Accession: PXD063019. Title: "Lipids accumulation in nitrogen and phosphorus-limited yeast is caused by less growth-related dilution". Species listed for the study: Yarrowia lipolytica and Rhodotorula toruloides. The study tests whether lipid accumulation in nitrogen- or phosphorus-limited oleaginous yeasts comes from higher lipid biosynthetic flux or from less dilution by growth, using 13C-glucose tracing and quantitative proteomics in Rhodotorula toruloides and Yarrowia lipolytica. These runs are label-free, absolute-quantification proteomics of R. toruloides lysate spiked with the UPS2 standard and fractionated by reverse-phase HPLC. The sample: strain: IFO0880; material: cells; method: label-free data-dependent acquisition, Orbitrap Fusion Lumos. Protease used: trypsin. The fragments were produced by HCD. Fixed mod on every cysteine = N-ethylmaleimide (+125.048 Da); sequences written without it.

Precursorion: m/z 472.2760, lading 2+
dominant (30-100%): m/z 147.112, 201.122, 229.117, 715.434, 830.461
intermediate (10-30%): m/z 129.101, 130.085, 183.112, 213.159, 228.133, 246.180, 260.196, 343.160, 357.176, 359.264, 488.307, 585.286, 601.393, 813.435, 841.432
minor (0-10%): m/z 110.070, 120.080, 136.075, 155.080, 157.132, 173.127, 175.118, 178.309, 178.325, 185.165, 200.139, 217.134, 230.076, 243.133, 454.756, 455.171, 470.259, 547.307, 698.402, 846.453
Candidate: LDNLEIVK
ID confidence: 99%
Modified residues: none; Formula: C42H74N10O14; Mass error: -1.2 ppm; Explained intensity: 78%; Backbone bonds with an ion: 7 of 7; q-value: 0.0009; Observed mass: 942.537 Da; Order not shown by the fragments: none
Fragment ions: {"y1-18": 129.101, "y1-17": 130.085, "y1": 147.112, "internal-IV-28": 185.165, "internal-NL-28": 200.139, "a2": 201.122, "internal-IV": 213.159, "internal-NL": 228.133, "b2": 229.117, "internal-DN": 230.076, "internal-LE": 243.133, "y2": 246.180, "b3": 343.160, "internal-NLE": 357.176, "y3": 359.264, "internal-NLEI": 470.259, "y4": 488.307, "b5": 585.286, "y5": 601.393, "y6-17": 698.402, "y6": 715.434, "y7-17": 813.435, "y7": 830.461}